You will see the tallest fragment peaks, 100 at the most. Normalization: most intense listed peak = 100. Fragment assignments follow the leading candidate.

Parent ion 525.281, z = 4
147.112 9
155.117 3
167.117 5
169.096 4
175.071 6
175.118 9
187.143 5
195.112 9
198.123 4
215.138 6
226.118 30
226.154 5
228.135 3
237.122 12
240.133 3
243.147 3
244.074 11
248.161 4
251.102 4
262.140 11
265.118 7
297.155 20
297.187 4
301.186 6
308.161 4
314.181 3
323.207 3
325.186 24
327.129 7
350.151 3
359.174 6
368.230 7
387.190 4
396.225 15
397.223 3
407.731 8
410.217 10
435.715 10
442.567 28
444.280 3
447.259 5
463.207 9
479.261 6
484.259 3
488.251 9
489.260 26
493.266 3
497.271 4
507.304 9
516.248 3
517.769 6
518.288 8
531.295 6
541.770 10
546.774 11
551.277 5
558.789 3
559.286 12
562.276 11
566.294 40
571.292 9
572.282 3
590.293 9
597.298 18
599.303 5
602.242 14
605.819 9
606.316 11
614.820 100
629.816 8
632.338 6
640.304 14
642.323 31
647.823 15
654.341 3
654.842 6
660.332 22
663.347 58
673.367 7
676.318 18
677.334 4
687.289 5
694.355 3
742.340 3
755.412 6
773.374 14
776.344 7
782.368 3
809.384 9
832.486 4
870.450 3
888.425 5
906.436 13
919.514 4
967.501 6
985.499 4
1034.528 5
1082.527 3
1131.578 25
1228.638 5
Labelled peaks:
147.112  y1 +K
262.140  y2 +D
447.259  y3 +K[+57.0215]
518.288  y4 +A
906.436  y7 +EQM
1034.528  y8 +K
517.769  y8++
1131.578  y9 +P
566.294  y9++
1228.638  y10 +P
614.820  y10++
410.217  y10+++
663.347  y11++ +P
442.567  y11+++
169.096  b2 +AP
297.155  b3 +Q
396.225  b4 +V
559.286  b5 +Y
660.332  b6 +T
888.425  y7-H2O
605.819  y10-H2O++
654.341  y11-H2O++
654.842  y11-NH3++
642.323  b6-H2O
755.412  b7-H2O
967.501  b17-H2O++
368.230  a4
531.295  a5
632.338  a6
167.117  int. PP-CO
187.143  int. TI-CO
195.112  int. PP
198.123  int. PQ-CO
215.138  int. TI
226.118  int. PQ
226.154  int. PK
228.135  int. QV
237.122  int. YT-CO
265.118  int. YT
323.207  int. PPK
325.186  int. PQV
488.251  int. PQVY
606.316  y10-H2O++ isotope
Peptide call: APQVYTIPPPKEQMAK[+57.0215]DK [0.85]
Monoisotopic mass: 2097.0929 Da | Backbone bonds with an ion: 14 of 17 | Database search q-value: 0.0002 | Measured neutral mass: 2097.095 Da

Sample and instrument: The proteins were cleaved with trypsin. Fragmentation: HCD; instrument: Q Exactive.